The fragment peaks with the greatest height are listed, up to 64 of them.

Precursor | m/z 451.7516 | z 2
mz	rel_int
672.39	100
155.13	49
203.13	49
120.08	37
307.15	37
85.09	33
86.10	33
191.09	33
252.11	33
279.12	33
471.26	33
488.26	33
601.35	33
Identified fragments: y4 = 488.26, y5 = 601.35, y6 = 672.39
Sequence: VMAINQAR
Reliability: probable, 90%
Lower-ranked matches: none
Mods: none | Calculated mass: 901.4804 Da | Intensity explained: 31% | Cleavages seen: 3 of 7 | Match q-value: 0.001 | Stretches of unproven order: V1-M2, N5-R8

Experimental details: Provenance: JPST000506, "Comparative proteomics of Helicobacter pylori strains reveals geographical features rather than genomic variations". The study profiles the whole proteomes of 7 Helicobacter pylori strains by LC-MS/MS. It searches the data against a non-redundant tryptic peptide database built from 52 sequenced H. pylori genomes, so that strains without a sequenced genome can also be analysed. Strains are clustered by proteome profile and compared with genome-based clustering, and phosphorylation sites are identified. Conditions of this sample: organism: Helicobacter pylori. The protein sample was treated with trypsin for digestion.